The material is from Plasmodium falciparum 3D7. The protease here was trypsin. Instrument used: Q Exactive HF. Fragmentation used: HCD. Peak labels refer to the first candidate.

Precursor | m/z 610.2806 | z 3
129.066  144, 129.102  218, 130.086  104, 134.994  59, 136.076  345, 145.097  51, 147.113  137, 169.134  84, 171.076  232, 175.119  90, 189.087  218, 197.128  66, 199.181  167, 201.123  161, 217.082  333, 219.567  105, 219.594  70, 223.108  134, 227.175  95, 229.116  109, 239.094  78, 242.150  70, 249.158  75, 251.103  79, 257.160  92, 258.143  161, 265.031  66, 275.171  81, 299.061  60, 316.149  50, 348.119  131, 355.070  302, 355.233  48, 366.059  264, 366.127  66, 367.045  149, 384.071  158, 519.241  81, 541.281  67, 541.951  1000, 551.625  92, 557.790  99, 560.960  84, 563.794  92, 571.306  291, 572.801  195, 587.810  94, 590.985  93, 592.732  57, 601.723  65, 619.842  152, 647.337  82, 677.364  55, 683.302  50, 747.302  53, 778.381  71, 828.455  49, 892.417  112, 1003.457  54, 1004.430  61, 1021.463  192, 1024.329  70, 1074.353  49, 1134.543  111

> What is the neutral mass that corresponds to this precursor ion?
A neutral mass of 1827.820 Da follows from (m/z − 1.00728) × 3.

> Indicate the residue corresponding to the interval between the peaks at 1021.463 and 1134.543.
That is a gap of 113.080, so it matches leucine or isoleucine (L/I) (residue mass 113.084).

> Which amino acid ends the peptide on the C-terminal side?
It is lysine (K).

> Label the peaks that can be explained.
136.08 -> Imm-Y, 217.08 -> b2, 189.09 -> a2, 129.10 -> y1-H2O, 1021.46 -> y8, 258.14 -> y2-NH3, 147.11 -> y1, 348.12 -> int DSY-H2O, 892.42 -> y7, 1134.54 -> y9, 130.09 -> y1-NH3, 257.16 -> y2-H2O, 647.34 -> y5, 275.17 -> y2, 519.24 -> y4, 778.38 -> y6, 366.13 -> int DSY, 1004.43 -> y8-NH3, 1003.46 -> y8-H2O, 316.15 -> int LDS

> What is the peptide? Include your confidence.
TDLDSYIENMKEDQK - 99%

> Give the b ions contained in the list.
b2.

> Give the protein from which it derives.
Heat shock protein 90, putative (PF3D7_1443900, Q8IL32), residues 570 to 584.

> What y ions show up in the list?
y1, y2, y4, y5, y6, y7, y8 and y9.

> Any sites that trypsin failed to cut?
The peptide has 1, after K11.